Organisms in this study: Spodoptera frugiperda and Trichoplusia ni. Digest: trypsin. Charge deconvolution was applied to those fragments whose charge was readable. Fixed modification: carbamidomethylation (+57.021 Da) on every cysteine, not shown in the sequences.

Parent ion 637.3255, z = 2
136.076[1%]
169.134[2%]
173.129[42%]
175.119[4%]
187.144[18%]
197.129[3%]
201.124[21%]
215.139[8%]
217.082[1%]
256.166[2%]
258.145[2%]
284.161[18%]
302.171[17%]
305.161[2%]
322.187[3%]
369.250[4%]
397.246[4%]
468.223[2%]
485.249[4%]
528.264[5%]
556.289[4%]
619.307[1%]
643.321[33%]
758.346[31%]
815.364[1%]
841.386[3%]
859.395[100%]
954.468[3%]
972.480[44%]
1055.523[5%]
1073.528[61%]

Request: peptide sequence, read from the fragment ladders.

The 2+ precursor ion, m/z 637.3255, has neutral mass 1272.636 Da.

We read the y series from the C-terminus, starting from water plus a proton (19.018):
y1 175.119: +156.101 = R
y2 322.187: +147.068 = F
y3 485.249: +163.062 = Y
y4 556.289: +71.040 = A
y5 643.321: +87.032 = S
y6 758.346: +115.025 = D
y7 859.395: +101.049 = T
y8 972.480: +113.085 = L/I
y9 1073.528: +101.048 = T
Interval from the last y ion to the full peptide (MH+): 200.12 = a gap that could be L/I + S, or T + V

The b ions, taken from the N-terminus, build up from a proton (1.007):
b2 201.124: +200.117 = a gap that could be L/I + S, or T + V
b3 302.171: +101.047 = T

Together the steps give [200.117 Da]TLTDSAYFR, with each open stretch written as its mass. I and L are not distinguished.

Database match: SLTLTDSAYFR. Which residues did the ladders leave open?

Gap 200.117 -> SL (200.116)
Whole peptide: calculated 1272.635 Da, measured 1272.636.

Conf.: 0.99
Peak annotations: 136.076 is immonium Y; 173.129 is a2; 175.119 is y1; 187.144 is internal-LT-CO; 197.129 is internal-LT-H2O; 201.124 is b2; 215.139 is internal-LT; 217.082 is internal-TD; 284.161 is b3-H2O; 302.171 is b3; 305.161 is y2-NH3; 322.187 is y2; 397.246 is b4-H2O; 468.223 is y3-NH3; 485.249 is y3; 528.264 is y9-H2O^2+; 556.289 is y4; 643.321 is y5; 758.346 is y6; 841.386 is y7-H2O; 859.395 is y7; 954.468 is y8-H2O; 972.480 is y8; 1055.523 is y9-H2O; 1073.528 is y9